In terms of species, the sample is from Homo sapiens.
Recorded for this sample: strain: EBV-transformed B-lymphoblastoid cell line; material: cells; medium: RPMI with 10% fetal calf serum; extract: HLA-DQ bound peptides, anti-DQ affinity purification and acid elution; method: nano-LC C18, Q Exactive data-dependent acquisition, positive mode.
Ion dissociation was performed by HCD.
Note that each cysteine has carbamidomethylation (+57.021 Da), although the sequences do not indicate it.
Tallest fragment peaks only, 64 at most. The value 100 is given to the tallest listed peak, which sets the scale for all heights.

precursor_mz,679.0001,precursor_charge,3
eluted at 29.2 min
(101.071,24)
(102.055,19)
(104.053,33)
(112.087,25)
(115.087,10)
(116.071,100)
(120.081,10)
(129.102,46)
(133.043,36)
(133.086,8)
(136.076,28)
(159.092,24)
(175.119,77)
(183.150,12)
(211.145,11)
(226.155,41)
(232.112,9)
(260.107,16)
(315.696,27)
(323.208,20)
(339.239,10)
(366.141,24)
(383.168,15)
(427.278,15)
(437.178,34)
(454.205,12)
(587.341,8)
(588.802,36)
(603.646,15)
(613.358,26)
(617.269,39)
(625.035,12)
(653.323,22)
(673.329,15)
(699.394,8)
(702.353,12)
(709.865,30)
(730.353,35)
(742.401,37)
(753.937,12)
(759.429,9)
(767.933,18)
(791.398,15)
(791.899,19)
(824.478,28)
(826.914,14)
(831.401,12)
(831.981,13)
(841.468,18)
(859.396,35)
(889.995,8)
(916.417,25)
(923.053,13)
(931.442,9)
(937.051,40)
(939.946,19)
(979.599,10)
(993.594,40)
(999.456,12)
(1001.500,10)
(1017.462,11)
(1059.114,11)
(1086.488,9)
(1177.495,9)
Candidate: [Gln->pyro-Glu]-QDRAYLEGTCVEWLRR (high, 99%)
Mods: cyclisation to pyroglutamate on the N-terminus
Theoretical neutral mass: 2033.9741 Da
Matched intensity: 59%
Neutral mass: 2033.978 Da
Order not shown by the fragments: Q1-D2, W13-R15
Ion assignments: 175.119 = y1; 617.269 = b5; 742.401 = y5-NH3; 133.043 = imm(C(cam)); 588.802 = y9++; 859.396 = b7; 730.353 = b6; 437.178 = b4-NH3; 709.865 = y11++; 136.076 = imm(Y); 315.696 = y4++; 613.358 = y4-NH3; 112.087 = imm(R-NH3); 916.417 = b8; 366.141 = b3-NH3; 159.092 = imm(W); 101.071 = imm(Q); 653.323 = y10++; 791.899 = y12++ iso1; 102.055 = imm(E); 841.468 = y6-NH3; 260.107 = CV internal; 427.278 = y3-NH3; 673.329 = precursor-NH3+++; 603.646 = y14+++; 383.168 = b3; 791.398 = y12++; 826.914 = y13++; 999.456 = b9-H2O; 454.205 = b4; 831.401 = a7; 1017.462 = b9; 1001.500 = y7-NH3; 759.429 = y5; 1177.495 = b10; 232.112 = CV-CO internal